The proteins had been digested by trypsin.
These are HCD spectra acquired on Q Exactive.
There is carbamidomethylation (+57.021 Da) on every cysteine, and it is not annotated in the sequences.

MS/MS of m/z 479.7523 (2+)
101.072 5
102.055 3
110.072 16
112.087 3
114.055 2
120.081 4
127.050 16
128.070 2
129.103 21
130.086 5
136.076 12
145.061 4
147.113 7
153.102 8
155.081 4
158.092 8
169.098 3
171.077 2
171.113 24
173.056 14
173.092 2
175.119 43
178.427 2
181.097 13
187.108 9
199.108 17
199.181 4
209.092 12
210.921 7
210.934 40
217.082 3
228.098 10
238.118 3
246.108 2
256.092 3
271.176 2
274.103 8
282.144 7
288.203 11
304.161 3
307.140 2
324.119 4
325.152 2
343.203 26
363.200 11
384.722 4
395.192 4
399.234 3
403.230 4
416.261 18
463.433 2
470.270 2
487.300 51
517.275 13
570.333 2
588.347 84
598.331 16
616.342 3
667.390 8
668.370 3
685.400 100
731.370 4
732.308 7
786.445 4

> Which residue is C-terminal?
Arginine [R].

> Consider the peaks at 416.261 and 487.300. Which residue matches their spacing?
The gap amounts to 71.039; the matching residue is alanine (A) at residue mass 71.037.

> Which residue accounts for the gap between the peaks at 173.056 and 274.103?
Subtraction gives 101.047, which matches the residue mass of threonine (T) (101.048).

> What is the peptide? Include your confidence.
GDTPTAQLR (confidence 0.99)

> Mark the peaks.
m/z 101.072: Q immonium
m/z 112.087: R-NH3 immonium
m/z 145.061: a2
m/z 155.081: int TA-H2O
m/z 158.092: y1-NH3
m/z 171.113: int TP-CO
m/z 173.056: b2
m/z 173.092: int TA
m/z 175.119: y1
m/z 181.097: int TP-H2O
m/z 199.108: int TP
m/z 217.082: int DT
m/z 246.108: a3
m/z 256.092: b3-H2O
m/z 271.176: y2-NH3
m/z 274.103: b3
m/z 288.203: y2
m/z 343.203: y6++
m/z 384.722: y7-H2O++
m/z 399.234: y3-NH3
m/z 416.261: y3
m/z 470.270: y4-NH3
m/z 487.300: y4
m/z 570.333: y5-H2O
m/z 588.347: y5
m/z 667.390: y6-H2O
m/z 668.370: y6-NH3
m/z 685.400: y6
m/z 786.445: y7

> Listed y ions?
y1, y2, y3, y4, y5, y6 and y7.